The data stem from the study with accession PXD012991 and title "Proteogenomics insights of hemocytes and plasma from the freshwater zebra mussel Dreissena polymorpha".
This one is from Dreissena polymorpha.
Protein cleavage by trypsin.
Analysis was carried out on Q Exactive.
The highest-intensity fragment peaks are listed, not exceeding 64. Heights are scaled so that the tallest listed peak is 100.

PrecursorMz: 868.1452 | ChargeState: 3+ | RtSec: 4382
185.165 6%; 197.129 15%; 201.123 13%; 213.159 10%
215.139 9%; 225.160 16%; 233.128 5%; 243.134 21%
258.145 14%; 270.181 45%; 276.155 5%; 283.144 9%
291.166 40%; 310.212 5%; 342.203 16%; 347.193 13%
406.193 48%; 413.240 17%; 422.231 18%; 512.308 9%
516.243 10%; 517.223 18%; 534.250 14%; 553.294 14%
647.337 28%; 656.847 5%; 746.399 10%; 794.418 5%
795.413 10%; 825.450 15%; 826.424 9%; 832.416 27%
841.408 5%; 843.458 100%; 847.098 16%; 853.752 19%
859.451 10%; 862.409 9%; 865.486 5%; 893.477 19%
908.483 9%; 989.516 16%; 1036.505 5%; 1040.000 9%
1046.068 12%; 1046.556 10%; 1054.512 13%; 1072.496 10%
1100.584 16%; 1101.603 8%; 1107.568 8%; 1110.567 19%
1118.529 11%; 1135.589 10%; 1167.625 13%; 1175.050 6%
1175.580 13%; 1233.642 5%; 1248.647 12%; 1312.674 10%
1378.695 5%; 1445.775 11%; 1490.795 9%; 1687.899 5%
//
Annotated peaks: 291.166 -> y3 +GSK; 406.193 -> y4 +N[Deamidated]; 534.250 -> y5 +Q; 647.337 -> y6 +L; 746.399 -> y7 +V; 843.458 -> y8 +P; 422.231 -> y8^2; 1100.584 -> y11 +TGV; 1312.674 -> y13 +PD; 656.847 -> y13^2; 989.516 -> y19^2; 1046.068 -> y20^2 +L; 270.181 -> b3 +VAV; 512.308 -> b5 +LE; 516.243 -> y5-H2O; 517.223 -> y5-NH3; 825.450 -> y8-H2O; 826.424 -> y8-NH3; 185.165 -> int VL-CO; 197.129 -> int VP; 213.159 -> int VL; 215.139 -> int LE-CO; 243.134 -> int LE; 258.145 -> int TGV; 310.212 -> int PVL; 342.203 -> int VLE; 413.240 -> int AVLE; 553.294 -> int PVLQN[Deamidated]
Leading candidate: VAVLELNQPGRLPDTGVPVLQN[Deamidated]GSK
Estimated probability: 0.98
Precursor error: +0.4 ppm
Cleavages seen: 11 of 24
Neutral mass: 2601.414 Da
Stretches of unproven order: V1-V3, L4-E5, N7-L12, P13-D14, T15-V17, G23-K25